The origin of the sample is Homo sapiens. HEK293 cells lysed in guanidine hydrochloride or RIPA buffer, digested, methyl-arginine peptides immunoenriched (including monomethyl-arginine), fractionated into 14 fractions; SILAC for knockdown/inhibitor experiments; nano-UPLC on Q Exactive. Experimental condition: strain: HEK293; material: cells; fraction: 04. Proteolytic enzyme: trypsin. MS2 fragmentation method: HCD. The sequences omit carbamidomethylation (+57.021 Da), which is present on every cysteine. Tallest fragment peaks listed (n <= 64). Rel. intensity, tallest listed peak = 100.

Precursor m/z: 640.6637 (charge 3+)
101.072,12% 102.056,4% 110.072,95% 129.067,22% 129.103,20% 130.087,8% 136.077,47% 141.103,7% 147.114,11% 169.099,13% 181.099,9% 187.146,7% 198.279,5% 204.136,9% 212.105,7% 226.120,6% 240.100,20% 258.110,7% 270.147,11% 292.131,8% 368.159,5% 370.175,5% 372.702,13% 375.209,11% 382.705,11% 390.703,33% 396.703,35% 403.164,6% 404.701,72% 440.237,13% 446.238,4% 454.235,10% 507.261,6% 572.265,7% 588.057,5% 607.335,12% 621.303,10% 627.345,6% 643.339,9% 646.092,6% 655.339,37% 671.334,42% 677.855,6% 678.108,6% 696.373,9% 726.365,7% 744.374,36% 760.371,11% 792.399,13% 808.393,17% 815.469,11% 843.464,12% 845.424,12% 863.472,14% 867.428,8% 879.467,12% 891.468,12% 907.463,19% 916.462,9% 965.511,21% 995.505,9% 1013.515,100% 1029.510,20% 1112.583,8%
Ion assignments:
y1 +K	147.114
y3 +PM	375.209
y7	744.374
y8 +T	845.424
y9 +A	916.462
y10 +P	1013.515
y10^2	507.261
y11 +V	1112.583
b6	572.265
b7 +V	671.334
b8 +H	808.393
b8^2	404.701
b9 +V	907.463
b9^2	454.235
y1-18	129.103
y1-17	130.087
y7-18	726.365
y10-18	995.505
b7-64	607.335
b9-64	843.464
a7	643.339
a9	879.467
int PA-28	141.103
int PA	169.099
int GPG	212.105
int PQ	226.120
int PAT	270.147
int PQGS	370.175
immonium Q	101.072
immonium H	110.072
Top hit: RGPGM[Oxidation]GVHVPATPQGSPMK
Est. probability: 0.99
Formula: C81H134N26O24S2 | Cleavages seen: 9 of 18 | Protein: Tubulin-specific chaperone cofactor E-like protein (TBCEL, Q5QJ74) | Protein positions: 26-44 | Species: Homo sapiens | Observed mass: 1918.969 Da | Residues the ladder does not order: R1-G6, P13-S16, P17-M18